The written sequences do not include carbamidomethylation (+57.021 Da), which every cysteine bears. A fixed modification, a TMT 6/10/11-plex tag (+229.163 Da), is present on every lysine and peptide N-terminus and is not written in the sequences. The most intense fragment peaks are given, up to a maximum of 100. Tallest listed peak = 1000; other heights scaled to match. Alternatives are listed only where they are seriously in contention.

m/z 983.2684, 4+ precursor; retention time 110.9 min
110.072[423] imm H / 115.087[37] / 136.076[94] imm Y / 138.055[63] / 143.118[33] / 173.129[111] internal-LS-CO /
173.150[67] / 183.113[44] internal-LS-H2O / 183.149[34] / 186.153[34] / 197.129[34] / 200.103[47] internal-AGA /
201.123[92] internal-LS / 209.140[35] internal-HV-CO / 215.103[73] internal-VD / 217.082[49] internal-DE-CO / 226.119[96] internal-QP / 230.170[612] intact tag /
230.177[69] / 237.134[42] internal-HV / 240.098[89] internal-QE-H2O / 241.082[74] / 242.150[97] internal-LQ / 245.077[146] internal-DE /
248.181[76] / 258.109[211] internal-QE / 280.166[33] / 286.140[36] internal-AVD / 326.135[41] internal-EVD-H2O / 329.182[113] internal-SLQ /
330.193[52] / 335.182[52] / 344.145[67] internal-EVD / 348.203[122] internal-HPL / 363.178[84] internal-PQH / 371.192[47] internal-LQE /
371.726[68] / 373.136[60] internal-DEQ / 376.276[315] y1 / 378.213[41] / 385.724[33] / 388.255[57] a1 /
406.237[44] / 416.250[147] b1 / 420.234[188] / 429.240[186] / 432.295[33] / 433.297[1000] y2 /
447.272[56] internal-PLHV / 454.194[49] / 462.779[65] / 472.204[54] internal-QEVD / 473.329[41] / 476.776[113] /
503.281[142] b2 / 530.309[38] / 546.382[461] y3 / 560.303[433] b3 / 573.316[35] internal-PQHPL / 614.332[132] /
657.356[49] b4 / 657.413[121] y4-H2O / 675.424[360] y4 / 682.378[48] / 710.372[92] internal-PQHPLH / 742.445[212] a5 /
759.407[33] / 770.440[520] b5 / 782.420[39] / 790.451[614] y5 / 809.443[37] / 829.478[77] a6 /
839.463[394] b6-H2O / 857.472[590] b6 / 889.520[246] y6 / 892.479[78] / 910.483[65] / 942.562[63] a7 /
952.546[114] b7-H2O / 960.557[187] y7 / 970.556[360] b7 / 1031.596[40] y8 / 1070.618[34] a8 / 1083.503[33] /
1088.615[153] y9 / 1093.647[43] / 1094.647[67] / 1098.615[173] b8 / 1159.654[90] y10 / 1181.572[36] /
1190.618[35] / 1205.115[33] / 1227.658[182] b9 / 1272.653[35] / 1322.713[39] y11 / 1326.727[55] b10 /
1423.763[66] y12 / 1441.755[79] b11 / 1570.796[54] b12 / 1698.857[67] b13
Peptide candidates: {"WSGPLSLQEVDEQPQHPLHVTYAGAAVDELGK": "high, 99%"}
Calculated mass: 3929.0365 Da; Intensity explained: 82%; Bond coverage: 25 of 31; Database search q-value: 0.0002; Source protein: Phosphatidylethanolamine-binding protein 1 (PEBP1, P30086); Species: Homo sapiens; Precursor neutral mass: 3929.044 Da

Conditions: Organism: Homo sapiens. Recorded for this sample: run type: fraction series; material: cells; fraction: 5. The digestion used trypsin. For these measurements the instrument was Q Exactive HF and fragmentation was done by HCD.